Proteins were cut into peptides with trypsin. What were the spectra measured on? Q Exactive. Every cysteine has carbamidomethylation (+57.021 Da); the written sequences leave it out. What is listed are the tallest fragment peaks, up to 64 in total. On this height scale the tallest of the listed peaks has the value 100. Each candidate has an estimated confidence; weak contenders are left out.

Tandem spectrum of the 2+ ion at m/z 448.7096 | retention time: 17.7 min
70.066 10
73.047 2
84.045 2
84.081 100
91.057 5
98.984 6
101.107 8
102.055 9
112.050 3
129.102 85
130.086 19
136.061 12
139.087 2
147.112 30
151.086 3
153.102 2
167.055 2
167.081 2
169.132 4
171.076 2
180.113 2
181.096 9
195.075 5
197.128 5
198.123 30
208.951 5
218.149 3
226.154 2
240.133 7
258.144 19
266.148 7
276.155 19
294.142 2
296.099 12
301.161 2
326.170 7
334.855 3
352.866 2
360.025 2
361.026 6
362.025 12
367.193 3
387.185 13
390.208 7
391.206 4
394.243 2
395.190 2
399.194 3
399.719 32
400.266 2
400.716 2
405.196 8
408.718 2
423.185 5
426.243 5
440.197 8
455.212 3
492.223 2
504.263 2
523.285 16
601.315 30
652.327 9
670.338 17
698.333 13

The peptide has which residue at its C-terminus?
K, that is, lysine.

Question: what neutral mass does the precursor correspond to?
Subtract 1.00728 from the m/z and multiply the result by 2: 895.405 Da.

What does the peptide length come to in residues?
A total of 7 residues.

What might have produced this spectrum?
KS(+79.97)PVEEK, firm, 99%

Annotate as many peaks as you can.
147.11: y1, 276.16: y2, 405.20: y3, 504.26: y4, 601.32: y5, 301.16: y5++, 296.10: b2, 492.22: b4, 129.10: y1-H2O, 130.09: y1-NH3, 258.14: y2-H2O, 387.19: y3-H2O, 670.34: y6-H3PO4, 198.12: b2-H3PO4, 394.24: b4-H3PO4, 523.29: b5-H3PO4, 652.33: b6-H3PO4, 101.11: a1, 399.72: prec-H3PO4++, 440.20: prec-NH3++, 169.13: int. PV-CO, 197.13: int. PV, 326.17: int. PVE, 455.21: int. PVEE, 70.07: imm P, 84.05: imm E-H2O, 84.08: imm K-NH3, 102.06: imm E

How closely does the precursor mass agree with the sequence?
The error is -0.6 ppm relative to the theoretical m/z of 448.7099.

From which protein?
Neurofilament medium polypeptide (NEFM, F6XT64, Macaca mulatta), residues 622 to 628 (other genes whose proteins hold it: 1).

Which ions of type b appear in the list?
b2 and b4.